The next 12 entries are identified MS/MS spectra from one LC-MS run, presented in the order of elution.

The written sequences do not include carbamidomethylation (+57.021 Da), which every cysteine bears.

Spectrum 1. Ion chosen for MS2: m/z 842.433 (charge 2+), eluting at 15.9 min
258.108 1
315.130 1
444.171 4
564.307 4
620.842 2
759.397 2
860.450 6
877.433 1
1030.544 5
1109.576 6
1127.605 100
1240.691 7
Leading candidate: GEQELPGLTTEEKPR
Probability correct: 0.90
Peak labels:
ion	m/z
int(EQ)	258.108
b3	315.130
b4	444.171
y10++	564.307
y11++	620.842
y6	759.397
y7	860.450
y9	1030.544
y10	1127.605
y11	1240.691

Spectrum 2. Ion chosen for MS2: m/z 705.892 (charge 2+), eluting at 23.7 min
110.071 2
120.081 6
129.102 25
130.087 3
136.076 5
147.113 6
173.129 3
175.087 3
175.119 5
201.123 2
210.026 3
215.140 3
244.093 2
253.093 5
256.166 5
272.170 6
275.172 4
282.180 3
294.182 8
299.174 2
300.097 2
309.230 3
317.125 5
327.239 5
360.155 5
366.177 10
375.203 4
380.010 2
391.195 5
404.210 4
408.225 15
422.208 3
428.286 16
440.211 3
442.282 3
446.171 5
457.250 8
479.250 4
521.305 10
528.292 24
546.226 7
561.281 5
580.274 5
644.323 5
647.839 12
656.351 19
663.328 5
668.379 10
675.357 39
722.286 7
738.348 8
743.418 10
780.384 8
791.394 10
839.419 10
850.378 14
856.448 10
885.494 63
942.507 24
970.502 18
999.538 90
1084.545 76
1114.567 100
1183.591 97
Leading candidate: VKVNNTSFINFK
Probability correct: 0.99
Peak labels:
ion	m/z
F immonium	120.081
y1-H2O	129.102
y1-NH3	130.087
y1	147.113
y2	294.182
b3-H2O	309.230
b3	327.239
int(FIN)	375.203
y3-NH3	391.195
y3	408.225
y4	521.305
y11-NH3++	647.839
y11++	656.351
y5	668.379
b7	743.418
y7-NH3	839.419
y7	856.448
y8	970.502
y9	1084.545
y10	1183.591

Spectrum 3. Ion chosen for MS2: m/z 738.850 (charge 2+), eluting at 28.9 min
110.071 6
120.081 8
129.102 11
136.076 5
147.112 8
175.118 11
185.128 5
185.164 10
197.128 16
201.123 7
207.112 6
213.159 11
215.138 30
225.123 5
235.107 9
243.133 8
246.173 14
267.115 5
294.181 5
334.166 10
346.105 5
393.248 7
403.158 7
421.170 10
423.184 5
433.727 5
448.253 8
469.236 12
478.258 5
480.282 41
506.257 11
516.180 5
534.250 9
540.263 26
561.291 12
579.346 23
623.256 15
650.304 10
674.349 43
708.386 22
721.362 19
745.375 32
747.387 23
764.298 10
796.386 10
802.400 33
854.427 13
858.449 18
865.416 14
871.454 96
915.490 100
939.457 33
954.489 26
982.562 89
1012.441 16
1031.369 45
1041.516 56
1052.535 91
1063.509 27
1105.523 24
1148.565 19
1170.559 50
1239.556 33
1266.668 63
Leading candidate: EIESM(ox)YEVSFVK
Probability correct: 0.99
Peak labels:
ion	m/z
F immonium	120.081
y1-H2O	129.102
Y immonium	136.076
y1	147.112
a2	215.138
b2-H2O	225.123
b2	243.133
y3	393.248
y4	480.282
y5	579.346
y6	708.386
y7-NH3	854.427
y7	871.454
y8-CH4SO	954.489
y9-CH4SO	1041.516
y9	1105.523
y10-CH4SO	1170.559

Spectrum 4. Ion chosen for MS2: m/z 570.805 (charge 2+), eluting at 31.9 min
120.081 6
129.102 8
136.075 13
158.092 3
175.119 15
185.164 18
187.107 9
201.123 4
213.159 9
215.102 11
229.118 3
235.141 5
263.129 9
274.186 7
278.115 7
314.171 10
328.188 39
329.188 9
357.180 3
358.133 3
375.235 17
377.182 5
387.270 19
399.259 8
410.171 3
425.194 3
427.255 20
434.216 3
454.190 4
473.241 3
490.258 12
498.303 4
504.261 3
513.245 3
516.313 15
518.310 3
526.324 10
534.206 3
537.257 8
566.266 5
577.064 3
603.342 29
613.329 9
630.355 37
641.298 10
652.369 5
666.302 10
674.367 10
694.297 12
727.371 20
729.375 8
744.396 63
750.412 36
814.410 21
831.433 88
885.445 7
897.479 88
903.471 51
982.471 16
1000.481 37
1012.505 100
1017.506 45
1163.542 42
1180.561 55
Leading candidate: KDFFIDLSR
Probability correct: 0.99
Peak labels:
ion	m/z
F immonium	120.081
y1-NH3	158.092
y1	175.119
y3	375.235
int(DFF)	410.171
y4	490.258
y5	603.342
y6	750.412
y7	897.479
y8	1012.505

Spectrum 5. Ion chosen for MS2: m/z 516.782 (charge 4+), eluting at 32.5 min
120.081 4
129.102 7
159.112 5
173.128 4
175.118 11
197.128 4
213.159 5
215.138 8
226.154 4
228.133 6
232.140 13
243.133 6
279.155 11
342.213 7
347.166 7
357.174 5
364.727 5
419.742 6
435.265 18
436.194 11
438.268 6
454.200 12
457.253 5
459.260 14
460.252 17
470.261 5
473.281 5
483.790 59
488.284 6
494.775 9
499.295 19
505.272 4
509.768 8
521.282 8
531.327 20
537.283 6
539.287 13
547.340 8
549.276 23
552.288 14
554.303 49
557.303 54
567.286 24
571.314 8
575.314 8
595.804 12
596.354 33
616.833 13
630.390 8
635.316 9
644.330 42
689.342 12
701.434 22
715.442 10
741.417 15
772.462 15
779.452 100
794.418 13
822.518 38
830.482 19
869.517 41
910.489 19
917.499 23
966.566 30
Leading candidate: AHNKLELTELTAVSPLDGR
Probability correct: 0.90
Peak labels:
ion	m/z
y1	175.118
y2	232.140
y5++	279.155
y3	347.166
y4	460.252
b9-H2O++	509.768
y5-H2O	539.287
y5	557.303
b10++	575.314
b11-H2O++	616.833
y6	644.330
b15-NH3++	794.418

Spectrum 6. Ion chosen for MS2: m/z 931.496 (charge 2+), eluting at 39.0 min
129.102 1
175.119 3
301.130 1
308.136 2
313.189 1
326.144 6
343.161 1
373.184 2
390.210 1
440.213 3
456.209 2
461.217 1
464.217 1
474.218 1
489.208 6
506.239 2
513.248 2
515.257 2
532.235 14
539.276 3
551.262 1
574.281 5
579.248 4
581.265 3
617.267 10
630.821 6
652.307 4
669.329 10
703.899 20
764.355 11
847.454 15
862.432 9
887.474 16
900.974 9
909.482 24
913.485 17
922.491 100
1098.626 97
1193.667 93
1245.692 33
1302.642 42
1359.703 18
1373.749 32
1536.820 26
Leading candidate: APGTEGRPFAYLVLTGGR
Probability correct: 0.90
Peak labels:
ion	m/z
y1	175.119
y4-NH3	373.184
y4	390.210
b5	456.209
b11++	574.281
b12++	630.821
b7-NH3	652.307
b7	669.329
y13++	703.899
y16++	847.454
y17-NH3++	887.474
p-H2O++	922.491
y11	1193.667
b13	1359.703

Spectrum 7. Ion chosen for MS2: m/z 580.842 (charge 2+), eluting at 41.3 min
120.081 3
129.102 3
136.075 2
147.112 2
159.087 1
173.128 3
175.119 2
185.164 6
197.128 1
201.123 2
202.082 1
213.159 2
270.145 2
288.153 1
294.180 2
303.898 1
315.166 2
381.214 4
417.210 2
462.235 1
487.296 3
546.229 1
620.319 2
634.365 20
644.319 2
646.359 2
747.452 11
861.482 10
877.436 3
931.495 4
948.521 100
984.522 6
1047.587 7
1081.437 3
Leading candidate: LVSNLFQLAR
Probability correct: 0.99
Peak labels:
ion	m/z
F immonium	120.081
y1	175.119
a2	185.164
int(SN)	202.082
b2	213.159
int(SNL)	315.166
int(SNLF)	462.235
y4	487.296
y5	634.365
y6	747.452
y7	861.482
y8-NH3	931.495
y8	948.521
y9	1047.587

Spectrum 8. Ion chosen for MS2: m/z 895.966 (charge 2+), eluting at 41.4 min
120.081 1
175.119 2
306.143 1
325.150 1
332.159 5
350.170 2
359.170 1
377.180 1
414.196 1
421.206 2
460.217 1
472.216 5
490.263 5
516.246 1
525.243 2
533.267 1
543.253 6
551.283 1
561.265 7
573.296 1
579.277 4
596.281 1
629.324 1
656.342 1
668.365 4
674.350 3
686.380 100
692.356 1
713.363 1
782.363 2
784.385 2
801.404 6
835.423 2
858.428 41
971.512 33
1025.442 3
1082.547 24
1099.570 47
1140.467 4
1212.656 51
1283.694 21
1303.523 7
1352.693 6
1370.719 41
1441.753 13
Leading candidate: TTFASAIQIGDPVSIDR
Probability correct: 0.99
Peak labels:
ion	m/z
F immonium	120.081
y1	175.119
int(FAS)	306.143
b3-H2O	332.159
b3	350.170
int(FASA)	377.180
int(QIGD)	414.196
b4	421.206
y4	490.263
a6	551.283
b6-H2O	561.265
b6	579.277
y6-H2O	668.365
b7-H2O	674.350
y6	686.380
b7	692.356
y7-NH3	784.385
y7	801.404
y8	858.428
y9	971.512
y10-NH3	1082.547
y10	1099.570
y11	1212.656
y12	1283.694
y13-H2O	1352.693
y13	1370.719
y14	1441.753

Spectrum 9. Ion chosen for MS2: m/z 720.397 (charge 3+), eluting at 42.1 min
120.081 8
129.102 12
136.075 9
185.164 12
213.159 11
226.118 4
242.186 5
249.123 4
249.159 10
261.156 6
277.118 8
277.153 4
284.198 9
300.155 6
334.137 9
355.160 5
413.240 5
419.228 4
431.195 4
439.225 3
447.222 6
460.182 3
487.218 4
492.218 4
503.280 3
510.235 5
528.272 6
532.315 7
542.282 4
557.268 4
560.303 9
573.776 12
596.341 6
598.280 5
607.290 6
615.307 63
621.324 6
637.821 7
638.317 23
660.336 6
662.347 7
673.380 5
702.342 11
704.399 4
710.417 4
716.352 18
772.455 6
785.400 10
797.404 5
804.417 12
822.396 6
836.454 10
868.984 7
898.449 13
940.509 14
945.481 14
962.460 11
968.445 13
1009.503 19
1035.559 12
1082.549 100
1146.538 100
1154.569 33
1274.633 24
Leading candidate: VLFEGILLKPSM(ox)VTPGAENK
Probability correct: 0.90
Peak labels:
ion	m/z
F immonium	120.081
y1-H2O	129.102
a2	185.164
b2	213.159
int(PGA)	226.118
y2	261.156
int(GIL)	284.198
int(EGI)	300.155
int(FEG)	334.137
int(PGAE)	355.160
int(EGIL)	413.240
int(PSM(ox)V)	431.195
int(LFEG)	447.222
b5-H2O	528.272
y11++	573.776
y6-NH3	598.280
y6	615.307
y12++	637.821
y7	716.352
b7	772.455
y8-H2O	797.404
y9	962.460
y11-CH4SO	1082.549
y11	1146.538
y12	1274.633

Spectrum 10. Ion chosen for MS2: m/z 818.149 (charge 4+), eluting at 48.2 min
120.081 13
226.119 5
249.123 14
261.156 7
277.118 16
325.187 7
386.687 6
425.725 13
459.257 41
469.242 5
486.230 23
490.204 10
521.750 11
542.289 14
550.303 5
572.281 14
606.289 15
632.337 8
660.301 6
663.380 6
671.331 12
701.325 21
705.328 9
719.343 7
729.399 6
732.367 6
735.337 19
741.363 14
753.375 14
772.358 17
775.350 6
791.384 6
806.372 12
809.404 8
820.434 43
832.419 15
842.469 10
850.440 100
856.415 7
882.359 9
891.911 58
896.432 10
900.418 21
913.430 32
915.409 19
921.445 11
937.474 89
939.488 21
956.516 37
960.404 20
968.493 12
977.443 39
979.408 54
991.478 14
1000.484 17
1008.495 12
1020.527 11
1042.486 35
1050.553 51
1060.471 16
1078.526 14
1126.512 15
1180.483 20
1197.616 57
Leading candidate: FELNKPLNPNFFLSHSLFM(ox)GNAEM(ox)PTGGK
Probability correct: 0.90
Peak labels:
ion	m/z
F immonium	120.081
a2	249.123
y3	261.156
b2	277.118
int(PLN)	325.187
y5	459.257
b4-H2O	486.230
y6-CH4SO	542.289
y6	606.289
b5	632.337
y7-CH4SO	671.331
b6	729.399
y7	735.337
y8	806.372
b7	842.469
y9-CH4SO	856.415
b8-NH3	939.488
b8	956.516
y10-NH3	960.404
y10	977.443
y11-CH4SO	1060.471

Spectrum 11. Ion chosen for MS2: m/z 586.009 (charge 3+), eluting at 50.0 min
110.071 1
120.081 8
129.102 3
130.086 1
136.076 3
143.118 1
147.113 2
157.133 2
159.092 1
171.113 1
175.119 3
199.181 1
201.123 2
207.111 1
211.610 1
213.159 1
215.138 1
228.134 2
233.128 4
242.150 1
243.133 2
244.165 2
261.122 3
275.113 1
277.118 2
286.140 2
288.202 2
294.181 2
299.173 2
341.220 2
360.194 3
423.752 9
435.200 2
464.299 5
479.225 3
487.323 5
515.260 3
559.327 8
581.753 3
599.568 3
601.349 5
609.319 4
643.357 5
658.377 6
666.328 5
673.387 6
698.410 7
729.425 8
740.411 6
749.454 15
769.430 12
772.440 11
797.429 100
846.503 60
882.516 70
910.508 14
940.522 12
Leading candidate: RPPIFEGIPYVGGLIK
Probability correct: 0.90
Peak labels:
ion	m/z
F immonium	120.081
y1-H2O	129.102
y1-NH3	130.086
Y immonium	136.076
int(GI-CO)	143.118
y1	147.113
int(GI)	171.113
int(GGL)	228.134
int(PY-CO)	233.128
y5++	244.165
int(PY)	261.122
int(FE)	277.118
int(GGLI)	341.220
int(PYV)	360.194
y8++	423.752
b4	464.299
y5	487.323
b6	740.411
y7	749.454
a7	769.430
b7	797.429
y8	846.503
a8	882.516
b8	910.508

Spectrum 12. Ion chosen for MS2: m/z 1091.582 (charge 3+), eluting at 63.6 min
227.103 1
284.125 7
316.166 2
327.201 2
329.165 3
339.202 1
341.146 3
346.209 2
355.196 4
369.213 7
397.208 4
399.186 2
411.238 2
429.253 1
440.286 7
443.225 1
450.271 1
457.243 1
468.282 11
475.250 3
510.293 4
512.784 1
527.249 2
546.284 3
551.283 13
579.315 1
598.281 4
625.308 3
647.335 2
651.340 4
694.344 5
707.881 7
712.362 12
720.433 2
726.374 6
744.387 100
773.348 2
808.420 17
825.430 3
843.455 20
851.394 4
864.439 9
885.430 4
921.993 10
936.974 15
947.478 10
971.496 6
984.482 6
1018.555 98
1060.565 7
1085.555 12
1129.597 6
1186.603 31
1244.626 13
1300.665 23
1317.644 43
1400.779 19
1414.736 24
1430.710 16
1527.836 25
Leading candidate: LPSAVPGGEPIPEGLLW(ox)LLMTNQVPTAEQAK
Probability correct: 0.90
Other contenders: LPSAVPGGEPIPEGLLWLLM(ox)TNQVPTAEQAK (prob. 0.05)
Peak labels for the leading candidate:
ion	m/z
int(EP)	227.103
int(GEP)	284.125
int(LW(ox))	316.166
int(PGGE)	341.146
y3	346.209
int(PSAV)	355.196
b4	369.213
int(GEPI)	397.208
int(PTAE)	399.186
a5	440.286
int(TNQV)	443.225
b5-H2O	450.271
y4-H2O	457.243
b5	468.282
y4	475.250
int(PEGLL)	510.293
y5	546.284
int(PGGEPI)	551.283
int(PTAEQA)	598.281
y6	647.335
int(PEGLLW(ox))	712.362
y7-H2O	726.374
y7	744.387
b9	808.420
y8	843.455
y15-H2O++	864.439
b11	1018.555
y10	1085.555
y11	1186.603
y12	1317.644
b16	1527.836

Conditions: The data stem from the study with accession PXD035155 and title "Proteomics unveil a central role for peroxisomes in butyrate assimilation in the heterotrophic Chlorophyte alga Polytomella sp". organism=Polytomella sp. SAG 198.80. The study asks which metabolic pathways let the non-photosynthetic green alga Polytomella sp. assimilate butyrate, a volatile fatty acid found in dark fermentation effluents. Cells were grown on acetate or butyrate at 1 gC/L, sampled in exponential phase and compared by label-free quantitative proteomics, with three biological replicates per carbon source. Enzyme used for proteolysis: trypsin. Spectrometer: Q Exactive HF.